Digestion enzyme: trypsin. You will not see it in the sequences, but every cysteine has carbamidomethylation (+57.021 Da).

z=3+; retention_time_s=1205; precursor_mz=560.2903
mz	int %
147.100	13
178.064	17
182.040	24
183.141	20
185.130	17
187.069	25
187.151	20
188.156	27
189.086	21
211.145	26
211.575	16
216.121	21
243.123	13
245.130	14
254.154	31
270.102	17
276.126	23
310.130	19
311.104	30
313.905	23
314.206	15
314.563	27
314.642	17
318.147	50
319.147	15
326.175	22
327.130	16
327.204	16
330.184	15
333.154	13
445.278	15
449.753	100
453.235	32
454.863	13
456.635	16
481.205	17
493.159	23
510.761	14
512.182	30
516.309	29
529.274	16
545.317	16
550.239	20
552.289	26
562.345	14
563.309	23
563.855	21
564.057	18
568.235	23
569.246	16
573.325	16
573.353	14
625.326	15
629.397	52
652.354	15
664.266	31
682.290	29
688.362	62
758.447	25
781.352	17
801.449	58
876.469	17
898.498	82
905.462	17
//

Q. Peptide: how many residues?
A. It contains 15 residues.

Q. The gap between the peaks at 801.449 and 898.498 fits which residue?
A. Observed 97.049, residue mass 97.053, matched to proline (P).

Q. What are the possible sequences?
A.
- AVM[Oxidation]YSNVPLDQLGQK | 99%

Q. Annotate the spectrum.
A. 254.154 (b3-CH4SO), 318.147 (b3), 319.147 (b3 M+1), 326.175 (PLD internal), 445.278 (y4), 449.753 (y8 2+), 481.205 (b4), 512.182 (M[Oxidation]YSN internal), 550.239 (b5-H2O), 568.235 (b5), 569.246 (b5 M+1), 573.325 (y5), 664.266 (b6-H2O), 682.290 (b6), 688.362 (y6), 781.352 (b7), 801.449 (y7), 898.498 (y8)

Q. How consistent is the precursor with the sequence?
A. The error is +5.6 ppm, given a calculated m/z of 560.2871.